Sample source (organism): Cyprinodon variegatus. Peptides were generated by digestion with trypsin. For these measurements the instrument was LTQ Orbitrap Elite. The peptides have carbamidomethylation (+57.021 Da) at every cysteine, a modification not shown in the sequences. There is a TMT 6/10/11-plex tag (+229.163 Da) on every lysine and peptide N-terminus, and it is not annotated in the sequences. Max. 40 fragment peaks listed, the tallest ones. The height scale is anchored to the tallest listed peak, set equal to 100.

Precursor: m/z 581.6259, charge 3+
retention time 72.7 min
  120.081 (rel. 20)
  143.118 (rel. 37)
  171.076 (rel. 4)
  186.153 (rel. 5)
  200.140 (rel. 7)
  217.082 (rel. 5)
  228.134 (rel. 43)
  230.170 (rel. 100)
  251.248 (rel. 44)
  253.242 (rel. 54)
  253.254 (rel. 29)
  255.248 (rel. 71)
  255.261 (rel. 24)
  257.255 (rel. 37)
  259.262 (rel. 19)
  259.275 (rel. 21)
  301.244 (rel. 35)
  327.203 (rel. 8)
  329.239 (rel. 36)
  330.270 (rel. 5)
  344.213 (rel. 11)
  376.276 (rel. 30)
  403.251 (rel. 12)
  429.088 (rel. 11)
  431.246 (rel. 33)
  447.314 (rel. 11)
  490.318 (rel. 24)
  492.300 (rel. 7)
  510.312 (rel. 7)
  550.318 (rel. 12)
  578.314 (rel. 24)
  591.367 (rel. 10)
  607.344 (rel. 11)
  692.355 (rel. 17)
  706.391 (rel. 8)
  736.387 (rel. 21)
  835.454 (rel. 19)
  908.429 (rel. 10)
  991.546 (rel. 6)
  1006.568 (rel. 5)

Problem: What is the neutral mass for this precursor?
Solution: It comes to 1741.856 Da, via (m/z − 1.00728) × 3.

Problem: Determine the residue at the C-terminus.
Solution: The residue is lysine (K).

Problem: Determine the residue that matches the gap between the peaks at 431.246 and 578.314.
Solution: The gap is 147.068, which matches phenylalanine (F), residue mass 147.068.

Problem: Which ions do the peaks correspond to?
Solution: y1 at 376.276; y2 at 490.318; y3 at 591.367; y4 at 706.391; b1 at 344.213; b2 at 431.246; b3 at 578.314; b4 at 692.355; b6 at 908.429; a2 at 403.251; a3 at 550.318; imm F at 120.081; whole tag at 230.170

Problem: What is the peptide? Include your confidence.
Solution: NSFNTDEDTNK (prob. 99%)

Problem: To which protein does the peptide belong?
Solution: UTP--glucose-1-phosphate uridylyltransferase (A0A3Q2D5E9), residues 159 to 169; the same sequence is also encoded elsewhere (other genes: 1).

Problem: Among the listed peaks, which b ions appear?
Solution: b1, b2, b3, b4 and b6.

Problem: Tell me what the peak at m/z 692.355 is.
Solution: m/z 692.355 is assigned as b4, that is, the first 4 residues (NSFN), charge 1+.

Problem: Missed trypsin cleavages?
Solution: None.